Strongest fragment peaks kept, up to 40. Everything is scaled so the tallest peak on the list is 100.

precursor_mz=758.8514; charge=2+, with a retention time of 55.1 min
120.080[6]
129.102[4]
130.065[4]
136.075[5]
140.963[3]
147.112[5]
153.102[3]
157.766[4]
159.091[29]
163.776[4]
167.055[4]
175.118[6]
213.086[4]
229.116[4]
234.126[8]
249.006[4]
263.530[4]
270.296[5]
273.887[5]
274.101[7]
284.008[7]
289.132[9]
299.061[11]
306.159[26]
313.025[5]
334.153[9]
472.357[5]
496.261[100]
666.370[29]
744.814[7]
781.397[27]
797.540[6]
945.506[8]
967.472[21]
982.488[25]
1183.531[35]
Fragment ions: 175.118: y1 +R, 496.261: y4 +PHS, 666.370: y6 +AV, 781.397: y7 +D, 967.472: y8 +W, 1183.531: y10 +TD, 334.153: b2 +WF, 306.159: a2, 120.080: imm. F, 159.091: imm. W
ID: WFTDWDAVPHSR
Match confidence: 99%
Chemical formula: C71H93N19O19
Theoretical neutral mass: 1515.6895 Da
Bonds covered: 6 of 11
Source protein: RNA cytosine C(5)-methyltransferase NSUN2 (NSUN2, Q08J23)
Protein's organism: Homo sapiens
Order not fixed by the main ion series: W1-F2, T3-D4, A7-V8, P9-S11

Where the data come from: The sample was taken from Homo sapiens. Fragmented by HCD.